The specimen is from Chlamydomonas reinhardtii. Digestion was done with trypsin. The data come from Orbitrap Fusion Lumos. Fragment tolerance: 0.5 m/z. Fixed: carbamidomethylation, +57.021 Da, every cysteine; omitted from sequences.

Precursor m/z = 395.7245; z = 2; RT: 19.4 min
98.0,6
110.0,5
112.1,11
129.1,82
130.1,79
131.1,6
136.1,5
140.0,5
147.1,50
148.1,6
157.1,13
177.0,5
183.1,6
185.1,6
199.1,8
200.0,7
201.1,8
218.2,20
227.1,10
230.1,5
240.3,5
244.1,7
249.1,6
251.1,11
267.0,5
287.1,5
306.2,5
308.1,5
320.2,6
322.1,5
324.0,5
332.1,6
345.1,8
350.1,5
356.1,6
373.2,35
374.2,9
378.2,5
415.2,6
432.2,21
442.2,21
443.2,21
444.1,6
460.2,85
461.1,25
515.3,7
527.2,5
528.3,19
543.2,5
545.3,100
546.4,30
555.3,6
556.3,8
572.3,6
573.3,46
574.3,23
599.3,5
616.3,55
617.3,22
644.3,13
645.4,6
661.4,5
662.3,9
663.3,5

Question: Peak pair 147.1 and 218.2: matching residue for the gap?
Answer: A gap of 71.1 fits alanine (A), residue mass 71.0.

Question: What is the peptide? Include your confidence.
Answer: RSESLAK (prob. 0.90)

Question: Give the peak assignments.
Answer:
* 147.1 = y1
* 218.2 = y2
* 244.1 = b2
* 373.2 = b3
* 460.2 = b4
* 573.3 = b5
* 644.3 = b6
* 227.1 = b2-NH3
* 356.1 = b3-NH3
* 442.2 = b4-H2O
* 443.2 = b4-NH3
* 555.3 = b5-H2O
* 556.3 = b5-NH3
* 129.1 = a1
* 345.1 = a3
* 432.2 = a4
* 374.2 = b3 13C
* 444.1 = b4-NH3 13C
* 461.1 = b4 13C
* 574.3 = b5 13C
* 645.4 = b6 13C

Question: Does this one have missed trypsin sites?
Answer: 1 in total, after R1.

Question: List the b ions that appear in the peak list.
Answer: b2, b3, b4, b5 and b6.